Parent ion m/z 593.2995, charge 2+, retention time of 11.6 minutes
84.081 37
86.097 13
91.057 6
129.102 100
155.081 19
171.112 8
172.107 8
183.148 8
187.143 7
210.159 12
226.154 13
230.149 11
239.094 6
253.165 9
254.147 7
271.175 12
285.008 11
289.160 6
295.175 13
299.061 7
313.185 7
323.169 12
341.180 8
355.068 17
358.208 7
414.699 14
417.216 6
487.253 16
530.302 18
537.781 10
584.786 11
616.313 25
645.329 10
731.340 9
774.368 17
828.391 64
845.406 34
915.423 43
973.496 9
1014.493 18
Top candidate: (carb)-KVSPDQAQGGR (confidence 0.90)
Theoretical neutral mass: 1184.5898 Da | Mass error: -4.5 ppm | Backbone bonds with an ion: 7 of 10 | Observed mass: 1184.584 Da
Interpreted peaks:
- 84.08: imm(K-NH3)
- 172.11: b1
- 253.17: b2-H2O
- 254.15: b2-NH3
- 271.18: b2
- 289.16: y3
- 341.18: b3-NH3
- 358.21: b3
- 414.70: y8 2+
- 417.22: y4
- 584.79: precursor-NH3 2+
- 616.31: y6
- 731.34: y7
- 828.39: y8
- 915.42: y9
- 1014.49: y10

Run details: Species sampled: Nitrospira moscoviensis. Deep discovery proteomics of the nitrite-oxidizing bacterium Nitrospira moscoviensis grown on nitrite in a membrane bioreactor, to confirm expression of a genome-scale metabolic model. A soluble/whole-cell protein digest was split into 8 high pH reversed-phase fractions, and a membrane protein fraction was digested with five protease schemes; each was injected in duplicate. The sample: run type: fraction series; strain: M-1; genome: NZ_CP011801.1; material: cells; medium: NOB mineral salts medium with nitrite; setting: membrane bioreactor, steady state; extract: soluble protein fraction, high pH reversed-phase fractionated; fraction: high pH fraction 1. Peptides were generated by digestion with trypsin. Run on Q Exactive.